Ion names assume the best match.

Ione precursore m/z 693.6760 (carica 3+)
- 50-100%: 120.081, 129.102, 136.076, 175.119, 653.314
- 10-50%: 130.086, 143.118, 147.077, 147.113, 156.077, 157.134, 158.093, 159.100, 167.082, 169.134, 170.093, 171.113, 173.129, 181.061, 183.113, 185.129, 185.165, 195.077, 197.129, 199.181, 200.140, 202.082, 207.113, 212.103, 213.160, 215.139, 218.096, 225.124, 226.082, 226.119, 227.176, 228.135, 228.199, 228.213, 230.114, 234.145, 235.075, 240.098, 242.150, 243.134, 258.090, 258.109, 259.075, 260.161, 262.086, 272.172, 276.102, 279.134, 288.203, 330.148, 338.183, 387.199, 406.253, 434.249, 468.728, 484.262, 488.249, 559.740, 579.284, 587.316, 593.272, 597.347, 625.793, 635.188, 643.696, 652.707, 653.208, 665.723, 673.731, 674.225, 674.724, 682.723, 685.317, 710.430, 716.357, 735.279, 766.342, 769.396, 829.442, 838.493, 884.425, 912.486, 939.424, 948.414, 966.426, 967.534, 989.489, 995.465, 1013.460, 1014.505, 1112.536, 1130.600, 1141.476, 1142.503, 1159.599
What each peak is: y(1) (175.119) | y(3) (387.199) | y(4) (488.249) | y(5) (587.316) | y(6) (716.357) | y(7) (829.442) | b(2) (243.134) | b(8) (966.426) | b(11)^2 (625.793) | y(1)-NH3 (158.093) | b(2)-H2O (225.124) | b(8)-H2O (948.414) | a(2) (215.139)
Proposed sequence: [+42.0106]-TVQHQDSQVNALEVTPDR
Confidence in the match: 85%
Other contenders: something else - 15%
Molecular formula: C86H139N27O33
Monoisotopic mass: 2078.0029 Da
Explained intensity: 17%
Bonds covered: 8 of 17
From protein: Target of rapamycin complex subunit LST8 (MLST8, Q9BVC4)
Taxon: Homo sapiens
Stretches of unproven order: T1-V2, Q3-Q8, V9-A11, P16-D17

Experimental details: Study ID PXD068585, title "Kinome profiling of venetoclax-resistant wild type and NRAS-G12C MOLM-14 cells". The analysed material came from Homo sapiens. The study asks how acute myeloid leukemia cells become resistant to venetoclax and gilteritinib, with RAS pathway stimulation as the suspected cause. Kinome profiling by multiplexed kinase inhibitor bead enrichment compared MOLM-14 cells with wild type or G12C-mutant NRAS, either treatment-naive or venetoclax resistant. Experimental condition: strain: MOLM-14; material: cells; genotype: NRAS G12C; extract: multiplexed kinase inhibitor bead enrichment. Enzyme: trypsin. Instrument: Q Exactive HF; fragmentation: HCD.